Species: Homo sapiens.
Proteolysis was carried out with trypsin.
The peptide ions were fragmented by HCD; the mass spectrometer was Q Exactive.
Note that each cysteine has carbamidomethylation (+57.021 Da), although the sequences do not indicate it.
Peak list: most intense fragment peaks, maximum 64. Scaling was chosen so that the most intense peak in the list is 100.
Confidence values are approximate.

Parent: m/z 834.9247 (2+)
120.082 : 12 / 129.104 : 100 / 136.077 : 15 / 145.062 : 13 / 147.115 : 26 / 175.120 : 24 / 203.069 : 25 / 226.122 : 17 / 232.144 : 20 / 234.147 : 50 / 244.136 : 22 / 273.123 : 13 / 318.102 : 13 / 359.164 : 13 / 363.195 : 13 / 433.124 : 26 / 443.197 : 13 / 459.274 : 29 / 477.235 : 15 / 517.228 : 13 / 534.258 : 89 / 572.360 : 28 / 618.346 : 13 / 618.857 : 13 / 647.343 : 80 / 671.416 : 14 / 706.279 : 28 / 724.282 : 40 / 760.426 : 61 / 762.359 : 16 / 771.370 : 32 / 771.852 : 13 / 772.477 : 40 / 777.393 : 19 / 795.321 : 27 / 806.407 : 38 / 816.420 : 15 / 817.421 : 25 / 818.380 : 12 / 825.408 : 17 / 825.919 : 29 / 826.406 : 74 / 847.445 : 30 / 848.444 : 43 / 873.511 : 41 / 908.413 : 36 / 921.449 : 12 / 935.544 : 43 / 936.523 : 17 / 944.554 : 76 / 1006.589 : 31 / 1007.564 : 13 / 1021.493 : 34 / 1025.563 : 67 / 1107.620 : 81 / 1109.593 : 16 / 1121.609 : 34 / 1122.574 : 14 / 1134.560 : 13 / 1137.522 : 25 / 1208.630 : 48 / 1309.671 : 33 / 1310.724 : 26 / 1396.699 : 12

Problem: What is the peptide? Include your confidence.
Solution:
1. SGAGSTSDAYTVIQVGR (0.99)

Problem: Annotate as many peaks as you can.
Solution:
826.406: precursor-NH3++
1208.630: y11
935.544: y8
772.477: y7
1121.609: y10
1309.671: y12
1006.589: y9
825.919: precursor-H2O++
459.274: y4
572.360: y5
175.120: y1
232.144: y2
136.077: immonium Y
671.416: y6
145.062: b2
443.197: b6-H2O
273.123: b4
1396.699: y13